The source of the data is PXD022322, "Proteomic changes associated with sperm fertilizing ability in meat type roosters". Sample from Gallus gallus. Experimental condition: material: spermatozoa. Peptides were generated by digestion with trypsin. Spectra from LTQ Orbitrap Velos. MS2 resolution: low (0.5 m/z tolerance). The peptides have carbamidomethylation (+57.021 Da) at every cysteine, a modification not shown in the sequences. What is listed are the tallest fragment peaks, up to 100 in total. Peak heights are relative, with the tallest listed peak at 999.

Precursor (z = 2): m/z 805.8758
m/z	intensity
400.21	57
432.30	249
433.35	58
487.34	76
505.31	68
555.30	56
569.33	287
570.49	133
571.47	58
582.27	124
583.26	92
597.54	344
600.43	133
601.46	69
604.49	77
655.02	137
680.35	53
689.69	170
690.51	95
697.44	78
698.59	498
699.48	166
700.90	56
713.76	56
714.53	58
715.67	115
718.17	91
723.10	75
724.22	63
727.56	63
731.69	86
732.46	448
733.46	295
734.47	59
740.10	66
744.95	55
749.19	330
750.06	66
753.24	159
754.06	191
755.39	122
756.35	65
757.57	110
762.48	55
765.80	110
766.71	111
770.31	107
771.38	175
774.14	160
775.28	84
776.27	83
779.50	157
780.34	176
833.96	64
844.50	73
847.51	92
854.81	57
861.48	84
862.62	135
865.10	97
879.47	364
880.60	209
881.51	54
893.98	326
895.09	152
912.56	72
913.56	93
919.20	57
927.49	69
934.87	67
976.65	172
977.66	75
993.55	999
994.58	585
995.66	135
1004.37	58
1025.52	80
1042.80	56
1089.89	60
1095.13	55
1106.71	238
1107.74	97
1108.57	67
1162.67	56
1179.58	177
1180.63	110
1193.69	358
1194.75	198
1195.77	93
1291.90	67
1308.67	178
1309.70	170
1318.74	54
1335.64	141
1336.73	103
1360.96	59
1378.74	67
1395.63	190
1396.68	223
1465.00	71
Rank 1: NTSDSINFYHGVEK
Confidence: 99%
Modified residues: none; Calculated mass: 1609.7372 Da; Precursor error: -0.1 ppm; Explained intensity: 51%; Cleavages seen: 11 of 13; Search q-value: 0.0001; Organism: Gallus gallus; Order not shown by the fragments: G11-V12, E13-K14
Peak labels: 993.55 y8+, 994.58 y8+ isotope, 698.59 y12++, 732.46 y6+, 879.47 y7+, 1193.69 y10+, 597.54 y10++, 749.19 y13++, 569.33 y5+, 432.30 y4+, 1106.71 y9+, 880.60 y7+ isotope, 1194.75 y10+ isotope, 1395.63 y12+, 1308.67 y11+, 1179.58 b10+, 1309.70 y11+ isotope, 1335.64 b12+, 655.02 y11++, 570.49 y5+ isotope, 1180.63 b10+ isotope, 1336.73 b12+ isotope, 1107.74 y9+ isotope, 861.48 b8-H2O+ or y7-H2O+, 1025.52 b9-NH3+, 487.34 b5-H2O+, 505.31 b5+, 1378.74 y12-NH3+, 433.35 y4+ isotope, 400.21 b4-H2O+, 1162.67 b10-NH3+, 1318.74 b12-NH3+